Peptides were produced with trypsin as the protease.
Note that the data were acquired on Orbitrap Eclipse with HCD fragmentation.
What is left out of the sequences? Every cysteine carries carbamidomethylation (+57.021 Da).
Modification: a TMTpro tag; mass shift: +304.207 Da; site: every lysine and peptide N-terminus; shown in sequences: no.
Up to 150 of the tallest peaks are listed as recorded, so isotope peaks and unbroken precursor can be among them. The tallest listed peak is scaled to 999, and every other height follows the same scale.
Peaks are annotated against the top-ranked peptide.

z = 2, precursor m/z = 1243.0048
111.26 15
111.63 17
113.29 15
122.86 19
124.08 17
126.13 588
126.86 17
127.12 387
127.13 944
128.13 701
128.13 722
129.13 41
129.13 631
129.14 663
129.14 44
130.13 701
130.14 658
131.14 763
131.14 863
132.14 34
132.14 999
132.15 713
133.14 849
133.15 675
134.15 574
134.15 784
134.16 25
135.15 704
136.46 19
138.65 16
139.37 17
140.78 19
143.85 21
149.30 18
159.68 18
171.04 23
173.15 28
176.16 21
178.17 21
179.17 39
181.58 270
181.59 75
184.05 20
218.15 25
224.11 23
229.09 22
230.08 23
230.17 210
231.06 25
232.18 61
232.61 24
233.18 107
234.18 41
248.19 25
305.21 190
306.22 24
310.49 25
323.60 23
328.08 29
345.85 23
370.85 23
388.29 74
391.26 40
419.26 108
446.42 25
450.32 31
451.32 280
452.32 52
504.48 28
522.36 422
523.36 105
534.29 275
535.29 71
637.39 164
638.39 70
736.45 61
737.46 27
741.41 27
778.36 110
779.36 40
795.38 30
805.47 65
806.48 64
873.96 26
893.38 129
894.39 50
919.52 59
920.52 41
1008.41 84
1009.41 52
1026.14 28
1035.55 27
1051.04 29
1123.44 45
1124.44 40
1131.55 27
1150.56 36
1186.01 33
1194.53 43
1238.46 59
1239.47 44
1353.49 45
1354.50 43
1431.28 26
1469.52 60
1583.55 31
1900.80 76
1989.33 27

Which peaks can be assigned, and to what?
| m/z | ion |
|---|---|
| 451.32 | y1 +K |
| 522.36 | y2 +A |
| 637.39 | y3 +D |
| 736.45 | y4 +V |
| 419.26 | b1 +N |
| 534.29 | b2 +D |
| 778.36 | b4 +ED |
| 893.38 | b5 +D |
| 1008.41 | b6 +D |
| 1123.44 | b7 +D |
| 1238.46 | b8 +D |
| 1353.49 | b9 +D |
| 805.47 | y5-H3PO4 |
| 919.52 | y6-H3PO4 |
| 391.26 | a1 |
| 230.08 | int DN |
| 231.06 | int DD |
| 305.21 | cleaved tag |
| 126.13 | tag reporter |
| 127.12 | tag reporter |
| 127.13 | tag reporter |
| 128.13 | tag reporter |
| 128.13 | tag reporter |
| 129.13 | tag reporter |
| 129.13 | tag reporter |
| 129.14 | tag reporter |
| 129.14 | tag reporter |
| 130.13 | tag reporter |
| 130.14 | tag reporter |
| 131.14 | tag reporter |
| 131.14 | tag reporter |
| 132.14 | tag reporter |
| 132.14 | tag reporter |
| 132.15 | tag reporter |
| 133.14 | tag reporter |
| 133.15 | tag reporter |
| 134.15 | tag reporter |
| 134.15 | tag reporter |
| 134.16 | tag reporter |
| 135.15 | tag reporter |
| 306.22 | cleaved tag M+1 |
| 452.32 | y1 M+1 |
| 523.36 | y2 M+1 |
| 535.29 | b2 M+1 |
| 638.39 | y3 M+1 |
| 737.46 | y4 M+1 |
| 779.36 | b4 M+1 |
| 806.48 | y5-H3PO4 M+1 |
| 894.39 | b5 M+1 |
| 920.52 | y6-H3PO4 M+1 |
| 1009.41 | b6 M+1 |
| 1124.44 | b7 M+1 |
| 1239.47 | b8 M+1 |
| 1354.50 | b9 M+1 |

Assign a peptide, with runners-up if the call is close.
NDEDDDDDDDNS(+79.97)VDAK (99%)

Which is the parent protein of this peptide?
SNF2 helicase, putative (PF3D7_0624600, C6KT82), residues 1316 to 1331.

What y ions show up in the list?
y1, y2, y3 and y4.